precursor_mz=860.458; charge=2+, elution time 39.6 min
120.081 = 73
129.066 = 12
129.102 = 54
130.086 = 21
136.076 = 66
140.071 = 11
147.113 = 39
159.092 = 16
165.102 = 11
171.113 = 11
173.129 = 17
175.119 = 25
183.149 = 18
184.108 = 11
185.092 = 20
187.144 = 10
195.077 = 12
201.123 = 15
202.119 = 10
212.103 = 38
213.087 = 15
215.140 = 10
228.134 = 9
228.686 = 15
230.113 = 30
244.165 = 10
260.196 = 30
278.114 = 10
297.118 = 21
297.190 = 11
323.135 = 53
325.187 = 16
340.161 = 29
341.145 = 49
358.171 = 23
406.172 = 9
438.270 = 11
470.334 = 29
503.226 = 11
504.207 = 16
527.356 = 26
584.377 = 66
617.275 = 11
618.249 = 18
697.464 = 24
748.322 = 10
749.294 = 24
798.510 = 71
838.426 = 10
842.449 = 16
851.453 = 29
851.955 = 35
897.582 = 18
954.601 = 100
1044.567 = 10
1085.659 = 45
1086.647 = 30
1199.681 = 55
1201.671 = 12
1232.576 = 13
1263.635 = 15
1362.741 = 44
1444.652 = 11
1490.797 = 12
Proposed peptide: QTQYNMGVTLGGPIIK (confident)
Calculated mass: 1718.9025 Da
Backbone bonds with an ion: 12 of 15
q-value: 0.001
What each peak is:
ion	m/z
y1-H2O	129.102
y1-NH3	130.086
imm. Y	136.076
y1	147.113
internal-LG	171.113
internal-VT-CO	173.129
internal-TL-CO	187.144
internal-VT	201.123
a2	202.119
b2-H2O	212.103
b2-NH3	213.087
internal-TL	215.140
internal-LGG	228.134
b2	230.113
y2	260.196
internal-YN	278.114
internal-LGGP	325.187
b3-H2O	340.161
b3-NH3	341.145
b3	358.171
internal-QYN	406.172
y4	470.334
b4-H2O	503.226
b4-NH3	504.207
y5	527.356
y6	584.377
b5-H2O	617.275
b5-NH3	618.249
y7	697.464
b6-H2O	748.322
b6-NH3	749.294
y8	798.510
precursor-H2O^2	851.453
precursor-NH3^2	851.955
y9	897.582
y10	954.601
y12	1199.681
b12-H2O	1232.576
y13	1362.741
y14	1490.797

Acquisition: The peptides result from digestion with trypsin. The instrument was Q Exactive HF, and the fragmentation method was HCD.